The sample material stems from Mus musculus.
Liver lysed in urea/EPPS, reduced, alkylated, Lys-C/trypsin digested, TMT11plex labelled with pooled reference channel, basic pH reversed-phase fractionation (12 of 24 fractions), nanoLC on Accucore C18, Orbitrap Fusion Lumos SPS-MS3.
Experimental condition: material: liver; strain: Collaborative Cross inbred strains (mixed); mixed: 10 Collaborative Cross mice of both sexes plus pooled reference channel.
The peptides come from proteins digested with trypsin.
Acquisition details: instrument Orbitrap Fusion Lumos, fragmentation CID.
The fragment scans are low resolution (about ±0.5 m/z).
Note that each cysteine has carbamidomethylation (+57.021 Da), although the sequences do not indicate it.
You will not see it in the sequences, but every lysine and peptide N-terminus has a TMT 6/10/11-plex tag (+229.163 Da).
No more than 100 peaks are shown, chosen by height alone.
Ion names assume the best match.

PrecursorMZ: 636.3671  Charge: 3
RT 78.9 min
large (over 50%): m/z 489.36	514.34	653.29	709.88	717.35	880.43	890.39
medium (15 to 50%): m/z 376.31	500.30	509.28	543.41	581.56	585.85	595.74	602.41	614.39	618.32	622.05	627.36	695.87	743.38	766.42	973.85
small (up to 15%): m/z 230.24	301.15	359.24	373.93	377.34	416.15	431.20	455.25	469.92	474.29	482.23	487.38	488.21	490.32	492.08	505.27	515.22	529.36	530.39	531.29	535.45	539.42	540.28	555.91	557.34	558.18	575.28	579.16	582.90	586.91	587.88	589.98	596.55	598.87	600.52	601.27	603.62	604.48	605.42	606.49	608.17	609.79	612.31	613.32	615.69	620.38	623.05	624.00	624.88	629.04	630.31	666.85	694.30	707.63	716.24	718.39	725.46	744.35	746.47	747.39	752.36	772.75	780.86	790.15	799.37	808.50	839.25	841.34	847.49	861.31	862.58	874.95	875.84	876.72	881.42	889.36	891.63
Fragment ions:
- 376.31: y1 +K
- 489.36: y2 +L
- 602.41: y3 +I
- 880.43: y5 +YD
- 509.28: y6++ +H
- 618.32: y8++ +AF
- 474.29: b2 +ML
- 575.28: b3 +T
- 743.38: b5 +PA
- 890.39: b6 +F
- 514.34: b7++ +H
- 595.74: b8++ +Y
- 653.29: b9++ +D
- 709.88: b10++ +I
- 766.42: b11++ +L
- 500.30: y6-H2O++
- 717.35: y4 or y10++
- 630.31: parent-H2O+++
- 377.34: y1 iso1
- 490.32: y2 iso1
- 744.35: b5 iso1
- 881.42: y5 iso1
Best candidate: MLTPAFHYDILK (firm, 99%)
Molecular formula: C85[13C]8H145N17[15N]2O21S
Monoisotopic mass: 1906.0792 Da
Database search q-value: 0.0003
Observed mass: 1906.079 Da
Residues whose order the peaks leave open: M1-L2